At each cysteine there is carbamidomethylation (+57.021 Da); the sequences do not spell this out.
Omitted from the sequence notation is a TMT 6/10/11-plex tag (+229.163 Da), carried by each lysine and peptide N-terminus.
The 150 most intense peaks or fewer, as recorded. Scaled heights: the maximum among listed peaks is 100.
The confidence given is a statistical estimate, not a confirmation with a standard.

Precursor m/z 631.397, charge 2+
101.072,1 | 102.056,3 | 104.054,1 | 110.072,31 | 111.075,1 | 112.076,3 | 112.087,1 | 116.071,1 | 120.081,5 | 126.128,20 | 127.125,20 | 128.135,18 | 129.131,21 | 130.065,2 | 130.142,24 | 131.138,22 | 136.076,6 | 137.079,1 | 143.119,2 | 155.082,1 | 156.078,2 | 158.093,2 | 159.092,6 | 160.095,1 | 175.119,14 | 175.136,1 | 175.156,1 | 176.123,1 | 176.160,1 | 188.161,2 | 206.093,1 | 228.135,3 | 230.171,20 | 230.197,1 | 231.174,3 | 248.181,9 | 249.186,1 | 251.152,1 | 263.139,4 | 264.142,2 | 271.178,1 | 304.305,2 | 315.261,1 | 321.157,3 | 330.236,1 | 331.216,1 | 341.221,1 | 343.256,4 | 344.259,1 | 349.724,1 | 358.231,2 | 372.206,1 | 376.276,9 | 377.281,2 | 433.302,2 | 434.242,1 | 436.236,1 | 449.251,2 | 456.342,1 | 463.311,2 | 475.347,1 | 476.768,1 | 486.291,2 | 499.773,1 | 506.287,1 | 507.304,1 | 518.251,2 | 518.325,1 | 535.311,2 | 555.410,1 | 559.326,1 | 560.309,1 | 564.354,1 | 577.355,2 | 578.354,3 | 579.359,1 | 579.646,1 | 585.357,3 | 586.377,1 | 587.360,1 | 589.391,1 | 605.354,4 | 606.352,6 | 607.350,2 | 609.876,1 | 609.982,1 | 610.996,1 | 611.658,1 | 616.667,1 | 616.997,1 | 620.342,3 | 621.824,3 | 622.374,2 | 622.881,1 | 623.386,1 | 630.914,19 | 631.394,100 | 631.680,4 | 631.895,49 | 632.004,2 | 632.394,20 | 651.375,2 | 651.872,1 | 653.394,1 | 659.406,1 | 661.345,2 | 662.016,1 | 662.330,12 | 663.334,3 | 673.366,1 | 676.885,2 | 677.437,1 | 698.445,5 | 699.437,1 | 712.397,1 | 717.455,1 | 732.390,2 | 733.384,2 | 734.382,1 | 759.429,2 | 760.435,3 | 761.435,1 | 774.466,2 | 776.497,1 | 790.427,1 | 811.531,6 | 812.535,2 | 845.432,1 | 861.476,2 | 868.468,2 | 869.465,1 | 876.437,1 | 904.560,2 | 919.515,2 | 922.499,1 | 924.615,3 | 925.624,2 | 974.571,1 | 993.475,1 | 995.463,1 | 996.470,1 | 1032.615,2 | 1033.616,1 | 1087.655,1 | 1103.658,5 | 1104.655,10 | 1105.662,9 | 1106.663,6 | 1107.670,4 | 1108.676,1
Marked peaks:
y1 +R 175.119
y4 +LLY 564.354
y5 +L 677.437
y6 +V 776.497
y7 +Q 904.560
b1 +Q 358.231
b2 +Q 486.291
b3 +V 585.357
b4 +L 698.445
b5 +L 811.531
b6 +L 924.615
b7 +Y 1087.655
y1-NH3 158.093
y2-NH3 321.157
y3-NH3 434.242
a1 330.236
parent^2 631.394
Imm-Q 101.072
Imm-R-NH3 112.087
Imm-Y 136.076
tag ion 230.171
reporter 126.128
reporter 127.125
reporter 128.135
reporter 129.131
reporter 130.142
reporter 131.138
Imm-Y+i 137.079
y1+i 176.123
tag ion+i 231.174
parent^2+i 631.895
parent^2+2i 632.394
b5+i 812.535
b6+i 925.624
Proposed peptide: QQVLLLYR [0.99]
Modifications: only the fixed ones
Theoretical neutral mass: 1260.7757 Da
Explained intensity: 57%
Bond coverage: 7 of 7
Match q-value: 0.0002
Measured neutral mass: 1260.779 Da
Residues whose order the peaks leave open: none

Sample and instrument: Organism: Rattus norvegicus. The sample: material: adenohypophysis; multiplexed conditions: negative control and GnRH (gonadorelin) treated. Proteolysis: trypsin. Acquired on Q Exactive HF with HCD.